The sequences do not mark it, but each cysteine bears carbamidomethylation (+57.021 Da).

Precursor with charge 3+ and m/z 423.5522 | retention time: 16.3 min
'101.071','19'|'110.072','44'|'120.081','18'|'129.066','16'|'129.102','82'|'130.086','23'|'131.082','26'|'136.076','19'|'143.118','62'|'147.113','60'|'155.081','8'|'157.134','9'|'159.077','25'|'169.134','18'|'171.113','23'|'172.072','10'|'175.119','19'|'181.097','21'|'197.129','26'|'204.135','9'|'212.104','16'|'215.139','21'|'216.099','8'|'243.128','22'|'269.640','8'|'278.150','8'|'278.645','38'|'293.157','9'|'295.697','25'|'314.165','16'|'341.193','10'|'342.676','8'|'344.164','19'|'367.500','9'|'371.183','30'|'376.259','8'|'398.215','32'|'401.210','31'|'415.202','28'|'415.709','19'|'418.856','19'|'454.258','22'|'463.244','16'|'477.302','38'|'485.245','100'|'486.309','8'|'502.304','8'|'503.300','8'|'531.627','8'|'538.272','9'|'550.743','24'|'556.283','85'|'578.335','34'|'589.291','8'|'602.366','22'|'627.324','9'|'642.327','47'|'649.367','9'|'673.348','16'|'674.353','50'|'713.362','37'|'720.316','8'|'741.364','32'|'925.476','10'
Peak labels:
mz,ion
147.113,y1
204.135,y2
341.193,y3
398.215,y4
485.245,y5
243.128,y5 2+
556.283,y6
278.645,y6 2+
627.324,y7
314.165,y7 2+
342.676,y8 2+
741.364,y9
371.183,y9 2+
925.476,y11
463.244,y11 2+
344.164,b3
415.202,b4
642.327,b7
713.362,b8
129.102,y1-H2O
130.086,y1-NH3
538.272,y6-H2O
269.640,y6-H2O 2+
181.097,b2-CH4SO
649.367,b8-CH4SO
101.071,int GA-CO
129.066,int GA
131.082,int AS-CO
143.118,int VA-CO
159.077,int AS
169.134,int PV-CO
171.113,int VA
197.129,int PV
216.099,int ASG
110.072,imm H
Shortlist:
  M[+15.9949]PVALGGAASGHGK, 0.99
Molecular formula: C53H89N17O17S | Monoisotopic mass: 1267.6343 Da | Precursor mass error: +0.4 ppm | Intensity explained: 67% | Backbone bonds with an ion: 11 of 13 | Source protein: Axin-1 (AXIN1, O15169) | Location: 502-515

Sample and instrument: Origin (species): Homo sapiens. Recorded for this sample: strain: U2OS; extract: His10-SUMO-2 conjugate purification (denaturing). The digesting enzyme was trypsin. Tandem mass spectra were obtained by HCD.